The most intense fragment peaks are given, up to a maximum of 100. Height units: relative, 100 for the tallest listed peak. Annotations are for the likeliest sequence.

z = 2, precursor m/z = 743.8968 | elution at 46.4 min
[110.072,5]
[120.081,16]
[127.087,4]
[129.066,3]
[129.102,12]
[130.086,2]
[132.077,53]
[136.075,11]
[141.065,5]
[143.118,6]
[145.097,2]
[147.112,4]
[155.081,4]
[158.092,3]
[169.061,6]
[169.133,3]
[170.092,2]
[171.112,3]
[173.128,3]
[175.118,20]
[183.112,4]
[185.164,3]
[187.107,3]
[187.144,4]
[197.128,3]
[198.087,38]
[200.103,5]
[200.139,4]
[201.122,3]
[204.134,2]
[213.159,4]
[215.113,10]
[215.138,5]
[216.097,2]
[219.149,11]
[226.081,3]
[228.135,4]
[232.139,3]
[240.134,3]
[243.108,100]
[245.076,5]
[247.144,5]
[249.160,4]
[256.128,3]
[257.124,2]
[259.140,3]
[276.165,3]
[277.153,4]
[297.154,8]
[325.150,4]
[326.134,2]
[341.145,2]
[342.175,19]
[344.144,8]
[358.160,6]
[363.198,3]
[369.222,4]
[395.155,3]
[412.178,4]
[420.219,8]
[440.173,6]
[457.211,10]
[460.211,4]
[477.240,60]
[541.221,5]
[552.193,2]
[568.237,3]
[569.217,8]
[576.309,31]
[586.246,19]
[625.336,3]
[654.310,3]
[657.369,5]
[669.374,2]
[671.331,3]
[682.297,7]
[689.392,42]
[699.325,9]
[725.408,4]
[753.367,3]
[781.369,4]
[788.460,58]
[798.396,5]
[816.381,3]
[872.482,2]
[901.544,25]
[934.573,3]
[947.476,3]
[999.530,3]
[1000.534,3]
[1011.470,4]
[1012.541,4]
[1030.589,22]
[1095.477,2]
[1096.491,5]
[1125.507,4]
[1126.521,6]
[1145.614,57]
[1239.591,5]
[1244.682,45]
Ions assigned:
mz,ion
175.118,y1
276.165,y2
363.198,y3
420.219,y4
477.240,y5
576.309,y6
689.392,y7
788.460,y8
901.544,y9
1030.589,y10
1145.614,y11
1244.682,y12
243.108,b2
342.175,b3
586.246,b5
699.325,b6
798.396,b7
158.092,y1-NH3
259.140,y2-NH3
460.211,y5-NH3
226.081,b2-NH3
325.150,b3-NH3
440.173,b4-NH3
568.237,b5-H2O
569.217,b5-NH3
682.297,b6-NH3
781.369,b7-NH3
215.113,a2
671.331,a6
185.164,internal IV-CO
200.139,internal QV-CO
213.159,internal IV
228.135,internal QV
245.076,internal DE
326.134,internal VDE-H2O
344.144,internal VDE
358.160,internal DEI
Best candidate: [Carbamidomethyl]-GQVDEIVLVGGSTR [40%]

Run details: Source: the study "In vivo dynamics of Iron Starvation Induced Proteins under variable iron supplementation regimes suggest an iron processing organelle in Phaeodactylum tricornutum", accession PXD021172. The origin of the sample is Phaeodactylum tricornutum. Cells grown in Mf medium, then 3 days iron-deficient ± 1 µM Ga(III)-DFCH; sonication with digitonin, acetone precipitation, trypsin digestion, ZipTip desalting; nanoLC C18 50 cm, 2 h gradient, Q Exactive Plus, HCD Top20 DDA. Sample details: material: cells. The digestion used trypsin. These spectra were measured on Q Exactive Plus.